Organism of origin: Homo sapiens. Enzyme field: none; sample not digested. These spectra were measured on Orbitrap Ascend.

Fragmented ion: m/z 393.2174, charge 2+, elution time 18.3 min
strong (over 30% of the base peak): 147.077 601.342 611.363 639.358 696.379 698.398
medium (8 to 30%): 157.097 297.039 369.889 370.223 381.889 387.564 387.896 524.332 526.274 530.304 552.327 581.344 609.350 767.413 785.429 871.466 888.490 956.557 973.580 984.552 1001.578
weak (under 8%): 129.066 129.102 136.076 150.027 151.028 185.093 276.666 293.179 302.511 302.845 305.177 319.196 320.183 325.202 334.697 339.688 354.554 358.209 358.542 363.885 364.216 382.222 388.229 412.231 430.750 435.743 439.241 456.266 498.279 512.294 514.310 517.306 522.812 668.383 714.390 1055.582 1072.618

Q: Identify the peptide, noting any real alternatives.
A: SPARGGIGA
Assignment confidence: near certain
Could also be: nothing close

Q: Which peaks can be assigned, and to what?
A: 147.077 y2; 530.304 y6; 601.342 y7; 698.398 y8; 185.093 b2; 412.231 b4; 526.274 b6; 639.358 b7; 320.183 b7²⁺; 696.379 b8; 129.066 y2-H2O; 339.688 b8-H2O²⁺; 157.097 a2; 498.279 a6; 611.363 a7; 668.383 a8; 785.429 p; 382.222 int PARG; 439.241 int PARGG; 552.327 int PARGGI

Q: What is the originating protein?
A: BTB/POZ domain-containing protein KCTD5 (KCTD5, Q9NXV2), residues 10 to 18.

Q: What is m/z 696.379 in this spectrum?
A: Ion: b8. m/z: 696.379. Corresponds to the first 8 residues (SPARGGIG), charge 1+.